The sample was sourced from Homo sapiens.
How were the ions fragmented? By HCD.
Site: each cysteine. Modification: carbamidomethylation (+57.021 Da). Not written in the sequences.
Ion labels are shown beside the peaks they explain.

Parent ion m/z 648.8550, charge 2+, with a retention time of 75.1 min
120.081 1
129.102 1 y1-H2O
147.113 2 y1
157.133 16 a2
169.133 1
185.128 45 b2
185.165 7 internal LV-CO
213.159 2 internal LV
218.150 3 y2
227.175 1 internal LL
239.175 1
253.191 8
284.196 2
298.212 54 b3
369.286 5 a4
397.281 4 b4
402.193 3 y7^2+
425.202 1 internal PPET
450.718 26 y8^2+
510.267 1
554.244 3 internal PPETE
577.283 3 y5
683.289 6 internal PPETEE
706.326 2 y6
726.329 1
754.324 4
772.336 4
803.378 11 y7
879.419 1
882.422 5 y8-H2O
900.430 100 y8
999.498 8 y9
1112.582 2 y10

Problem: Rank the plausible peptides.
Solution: ALLVPPETEEAK
Assignment confidence: high
Close rivals: none

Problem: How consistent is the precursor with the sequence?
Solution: Calculated m/z 648.8559 implies an error of -1.4 ppm.

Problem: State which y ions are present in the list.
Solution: y1, y2, y5, y6, y7, y8, y9 and y10.

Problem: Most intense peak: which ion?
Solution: The m/z 900.430 peak is y8, meaning the last 8 residues (PPETEEAK), charge 1+.